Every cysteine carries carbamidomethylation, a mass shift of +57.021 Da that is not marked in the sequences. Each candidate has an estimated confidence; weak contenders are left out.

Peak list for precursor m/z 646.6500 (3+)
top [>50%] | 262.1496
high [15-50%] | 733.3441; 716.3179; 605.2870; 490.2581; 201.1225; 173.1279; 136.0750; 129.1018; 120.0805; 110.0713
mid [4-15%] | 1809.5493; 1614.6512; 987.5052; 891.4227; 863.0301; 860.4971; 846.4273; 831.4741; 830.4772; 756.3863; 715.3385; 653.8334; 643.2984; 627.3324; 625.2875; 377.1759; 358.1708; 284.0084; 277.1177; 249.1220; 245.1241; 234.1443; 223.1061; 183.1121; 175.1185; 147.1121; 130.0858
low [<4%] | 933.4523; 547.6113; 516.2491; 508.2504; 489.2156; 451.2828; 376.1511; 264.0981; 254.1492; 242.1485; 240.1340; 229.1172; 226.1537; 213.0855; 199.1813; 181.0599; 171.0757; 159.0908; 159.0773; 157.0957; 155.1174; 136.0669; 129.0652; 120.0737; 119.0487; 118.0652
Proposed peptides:
1) LSSSQGTIETSLQDIDSR isolated at M+1, 90%
Modified residues: none
Intensity explained: 56%
Backbone bonds with an ion: 9 of 17
Measured neutral mass: 1936.928 Da (M+1 peak)
Stretches of unproven order: L1-S2, S3-T10
Peak labels: 262.1496 -> y2 | 605.2870 -> y5 | 733.3441 -> y6 | 490.2581 -> y4 | 716.3179 -> y6-NH3 | 201.1225 -> b2 | 173.1279 -> a2 | 175.1185 -> y1 | 846.4273 -> y7 | 377.1759 -> y3 | 358.1708 -> y6-H2O 2+ | 715.3385 -> y6-H2O | 183.1121 -> b2-H2O | 643.2984 -> b7-H2O | 245.1241 -> y2-NH3 | 756.3863 -> b8-H2O | 933.4523 -> y8 | 229.1172 -> int DI | 242.1485 -> int LQ | 159.0773 -> int GT

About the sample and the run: Sample from Homo sapiens. The digesting enzyme was trypsin. The spectra were recorded with HCD fragmentation.